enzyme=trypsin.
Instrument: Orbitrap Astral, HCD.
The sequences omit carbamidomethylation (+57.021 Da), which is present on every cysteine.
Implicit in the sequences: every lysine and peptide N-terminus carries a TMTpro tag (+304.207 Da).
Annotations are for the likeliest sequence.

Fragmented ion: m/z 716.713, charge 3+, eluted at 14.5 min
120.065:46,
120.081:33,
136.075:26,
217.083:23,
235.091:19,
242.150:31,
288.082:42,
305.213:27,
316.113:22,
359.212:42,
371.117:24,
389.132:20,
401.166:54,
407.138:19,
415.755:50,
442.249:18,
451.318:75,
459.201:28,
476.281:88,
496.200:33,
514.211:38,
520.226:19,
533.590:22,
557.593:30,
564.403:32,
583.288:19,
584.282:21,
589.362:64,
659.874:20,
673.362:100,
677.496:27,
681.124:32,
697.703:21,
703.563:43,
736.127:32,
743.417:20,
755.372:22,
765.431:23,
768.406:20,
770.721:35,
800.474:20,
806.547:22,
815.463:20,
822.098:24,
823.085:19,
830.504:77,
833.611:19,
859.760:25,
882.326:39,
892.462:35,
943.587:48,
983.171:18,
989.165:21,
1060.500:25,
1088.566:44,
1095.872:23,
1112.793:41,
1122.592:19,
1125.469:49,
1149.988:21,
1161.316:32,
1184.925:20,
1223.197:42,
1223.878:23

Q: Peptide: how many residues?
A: Length: 17 residues.

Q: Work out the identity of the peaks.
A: 120.065 -> y1, 235.091 -> y2, 407.138 -> y4, 520.226 -> y5, 476.281 -> b2, 589.362 -> b3, 830.504 -> b5, 943.587 -> b6, 217.083 -> y2-H2O, 389.132 -> y4-H2O, 288.082 -> int(N[+0.9840]GD), 401.166 -> int(LN[+0.9840]GD), 459.201 -> int(NCLA), 305.213 -> cleaved tag

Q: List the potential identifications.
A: GNLQLLQNCLAVLN[+0.9840]GDT (prob. 95%)

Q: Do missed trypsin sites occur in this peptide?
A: There are none.

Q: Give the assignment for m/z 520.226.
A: m/z 520.226 is assigned as y5, that is, the last 5 residues (LNGDT), charge 1+.

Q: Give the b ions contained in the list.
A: b2, b3, b5 and b6.

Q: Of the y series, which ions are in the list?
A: y1, y2, y4 and y5.